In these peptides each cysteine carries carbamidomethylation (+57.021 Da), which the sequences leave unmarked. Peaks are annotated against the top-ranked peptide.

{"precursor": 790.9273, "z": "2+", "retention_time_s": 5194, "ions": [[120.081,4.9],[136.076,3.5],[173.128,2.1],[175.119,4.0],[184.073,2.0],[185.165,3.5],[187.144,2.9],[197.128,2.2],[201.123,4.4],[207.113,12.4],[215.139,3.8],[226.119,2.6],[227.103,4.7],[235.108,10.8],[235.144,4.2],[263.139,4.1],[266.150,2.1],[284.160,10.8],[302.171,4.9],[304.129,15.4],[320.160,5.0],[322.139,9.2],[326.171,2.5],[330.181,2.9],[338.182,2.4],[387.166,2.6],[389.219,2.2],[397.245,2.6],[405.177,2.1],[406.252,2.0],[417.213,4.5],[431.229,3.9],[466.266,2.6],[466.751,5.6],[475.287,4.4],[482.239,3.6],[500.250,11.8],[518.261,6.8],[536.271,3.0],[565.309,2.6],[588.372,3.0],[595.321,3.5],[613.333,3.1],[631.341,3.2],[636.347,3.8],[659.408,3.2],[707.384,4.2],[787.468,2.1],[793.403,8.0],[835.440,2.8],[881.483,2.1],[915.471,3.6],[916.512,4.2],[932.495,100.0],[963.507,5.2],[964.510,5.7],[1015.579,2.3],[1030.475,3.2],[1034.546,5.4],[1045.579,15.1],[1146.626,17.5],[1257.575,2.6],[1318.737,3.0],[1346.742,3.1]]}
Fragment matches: 120.081 immonium F | 136.076 immonium Y | 173.128 SL-CO internal | 175.119 y1 | 187.144 LT-CO internal | 197.128 LT-H2O internal | 201.123 SL internal | 207.113 a2 | 215.139 LT internal | 226.119 PQ internal | 235.108 b2 | 284.160 SLT-H2O internal | 302.171 SLT internal | 304.129 b3-H2O | 322.139 b3 | 338.182 y2 | 417.213 b4-H2O | 466.751 y8^2 | 482.239 PQAAN internal | 518.261 b5-H2O | 536.271 b5 | 565.309 y4 | 595.321 PQAANL internal | 631.341 b6-H2O | 636.347 y5 | 707.384 y6 | 835.440 y7 | 915.471 y8-NH3 | 932.495 y8 | 1045.579 y9 | 1146.626 y10 | 1346.742 y12
Putative IDs: {"SFSLTLPQAANLYR": 0.99}
Modified residues: none; Formula: C72H113N19O21; Calculated monoisotopic mass: 1579.8358 Da; Intensity explained: 70%; Cleavages seen: 11 of 13; From protein: Pre-mrna-processing-splicing factor (A0A0F7STH4); Protein positions: 247-260; Protein's organism: Phaffia rhodozyma; Observed mass: 1579.840 Da

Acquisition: Organism of origin: Phaffia rhodozyma. Experimental condition: strain: CBS 6938; genotype: wild type; material: cells; time: 12 h culture; extract: K-ε-GG ubiquitin remnant peptide enrichment. Proteins were digested with trypsin. The instrument in this experiment was Q Exactive HF-X; ions were fragmented by HCD.